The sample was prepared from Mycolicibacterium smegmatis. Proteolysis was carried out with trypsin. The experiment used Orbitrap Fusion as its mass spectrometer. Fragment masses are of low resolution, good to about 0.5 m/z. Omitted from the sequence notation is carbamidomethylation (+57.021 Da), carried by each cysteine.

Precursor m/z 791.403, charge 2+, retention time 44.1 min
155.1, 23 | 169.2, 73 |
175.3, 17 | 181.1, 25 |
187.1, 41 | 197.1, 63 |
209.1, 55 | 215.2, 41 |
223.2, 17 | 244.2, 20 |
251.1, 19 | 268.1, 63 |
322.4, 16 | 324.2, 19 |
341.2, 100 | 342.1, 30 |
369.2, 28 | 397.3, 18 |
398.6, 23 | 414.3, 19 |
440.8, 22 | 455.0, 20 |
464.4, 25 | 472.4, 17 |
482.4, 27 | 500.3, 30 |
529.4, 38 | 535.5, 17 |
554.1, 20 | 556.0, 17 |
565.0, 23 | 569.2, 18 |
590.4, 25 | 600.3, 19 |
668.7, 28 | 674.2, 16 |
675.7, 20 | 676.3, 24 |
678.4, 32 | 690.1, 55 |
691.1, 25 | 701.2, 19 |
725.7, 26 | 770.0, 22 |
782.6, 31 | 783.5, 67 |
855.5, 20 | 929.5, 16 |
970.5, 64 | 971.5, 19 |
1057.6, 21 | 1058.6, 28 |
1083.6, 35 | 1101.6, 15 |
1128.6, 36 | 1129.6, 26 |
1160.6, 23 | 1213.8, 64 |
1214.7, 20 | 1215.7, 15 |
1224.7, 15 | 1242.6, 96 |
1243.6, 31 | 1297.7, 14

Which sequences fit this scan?
RDGTGITLNEALHAN
Match probability: 0.99

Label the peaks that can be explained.
mz,ion
341.2,y3
600.3,b6
701.2,b7
1057.6,b10
529.4,b10(2+)
1128.6,b11
565.0,b11(2+)
690.1,b13(2+)
324.2,y3-17
1224.7,b12-17
244.2,a2
782.6,parent-18(2+)
1129.6,b11 M+1